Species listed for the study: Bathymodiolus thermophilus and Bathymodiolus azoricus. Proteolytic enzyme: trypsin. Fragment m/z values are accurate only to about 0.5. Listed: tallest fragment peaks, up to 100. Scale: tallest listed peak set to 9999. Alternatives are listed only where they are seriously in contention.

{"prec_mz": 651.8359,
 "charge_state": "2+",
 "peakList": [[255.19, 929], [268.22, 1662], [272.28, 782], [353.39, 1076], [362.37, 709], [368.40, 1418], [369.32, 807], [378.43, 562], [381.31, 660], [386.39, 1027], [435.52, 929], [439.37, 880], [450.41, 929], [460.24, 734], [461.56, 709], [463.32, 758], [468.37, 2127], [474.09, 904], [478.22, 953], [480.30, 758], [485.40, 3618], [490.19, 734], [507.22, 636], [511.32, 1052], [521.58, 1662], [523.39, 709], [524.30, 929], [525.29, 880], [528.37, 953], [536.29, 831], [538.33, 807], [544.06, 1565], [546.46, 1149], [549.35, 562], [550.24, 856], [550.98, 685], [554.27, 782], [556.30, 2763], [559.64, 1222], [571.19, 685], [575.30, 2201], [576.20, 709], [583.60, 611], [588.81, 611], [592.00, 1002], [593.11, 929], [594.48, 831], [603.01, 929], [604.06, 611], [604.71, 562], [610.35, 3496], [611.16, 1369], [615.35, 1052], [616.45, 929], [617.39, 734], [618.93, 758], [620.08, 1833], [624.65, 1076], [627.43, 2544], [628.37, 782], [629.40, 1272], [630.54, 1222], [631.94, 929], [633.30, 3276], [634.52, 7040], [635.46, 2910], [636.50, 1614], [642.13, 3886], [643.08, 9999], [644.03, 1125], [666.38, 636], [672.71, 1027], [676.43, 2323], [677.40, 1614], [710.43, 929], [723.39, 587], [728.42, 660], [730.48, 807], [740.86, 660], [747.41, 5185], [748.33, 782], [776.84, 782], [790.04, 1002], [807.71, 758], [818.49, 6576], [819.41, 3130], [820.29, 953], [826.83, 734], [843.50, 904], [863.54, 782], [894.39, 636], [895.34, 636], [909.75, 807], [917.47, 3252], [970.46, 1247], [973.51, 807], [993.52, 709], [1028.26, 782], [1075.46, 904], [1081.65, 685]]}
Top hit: ANSLVAATDANAGK
Chance of being right: 99%
Elemental formula: C53H91N17O21 | Monoisotopic mass: 1301.6575 Da | Error: -0.2 ppm | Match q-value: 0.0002 | Observed mass: 1301.657 Da | Residues whose order the peaks leave open: A1-L4, A10-K14
Interpreted peaks:
460.24: y5
575.30: y6
676.43: y7
747.41: y8
818.49: y9
917.47: y10
386.39: b4
485.40: b5
556.30: b6
627.43: b7
728.42: b8
843.50: b9
255.19: b3-H2O
468.37: b5-NH3
538.33: b6-H2O
610.35: b7-NH3
710.43: b8-H2O
1081.65: b12-H2O
528.37: a6
643.08: precursor-H2O++
576.20: y6 isotope
611.16: b7-NH3 isotope
628.37: b7 isotope
748.33: y8 isotope
819.41: y9 isotope